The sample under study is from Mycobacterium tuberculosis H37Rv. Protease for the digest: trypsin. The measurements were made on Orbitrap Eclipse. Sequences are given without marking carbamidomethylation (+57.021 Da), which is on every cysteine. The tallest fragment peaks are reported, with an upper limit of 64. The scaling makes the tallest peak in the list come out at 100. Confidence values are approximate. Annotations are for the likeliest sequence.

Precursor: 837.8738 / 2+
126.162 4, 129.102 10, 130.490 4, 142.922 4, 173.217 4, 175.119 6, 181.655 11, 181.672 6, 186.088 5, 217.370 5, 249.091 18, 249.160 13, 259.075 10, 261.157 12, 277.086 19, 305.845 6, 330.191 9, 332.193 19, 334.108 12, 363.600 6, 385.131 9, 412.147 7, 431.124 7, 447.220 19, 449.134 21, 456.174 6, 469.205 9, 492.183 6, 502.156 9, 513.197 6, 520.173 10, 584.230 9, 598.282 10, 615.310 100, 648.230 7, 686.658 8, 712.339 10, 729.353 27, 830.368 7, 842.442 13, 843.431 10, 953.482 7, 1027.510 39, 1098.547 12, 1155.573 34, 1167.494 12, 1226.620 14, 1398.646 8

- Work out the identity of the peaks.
  261.157 [y2+], 332.193 [y3+], 447.220 [y4+], 615.310 [y6+], 729.353 [y7+], 842.442 [y8+], 1027.510 [y10+], 1098.547 [y11+], 1155.573 [y12+], 1226.620 [y13+], 277.086 [b2+], 334.108 [b3+], 449.134 [b4+], 520.173 [b5+], 648.230 [b7+], 129.102 [y1-H2O+], 598.282 [y6-NH3+], 259.075 [b2-H2O+], 431.124 [b4-H2O+], 456.174 [b5-CH4SO+], 502.156 [b5-H2O+], 513.197 [b6-CH4SO+], 584.230 [b7-CH4SO+], 249.091 [a2+], 186.088 [internal GQ], 469.205 [internal PADAN]

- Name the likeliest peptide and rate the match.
  M[Oxidation]EGDAGAGQLNPADANK (99%)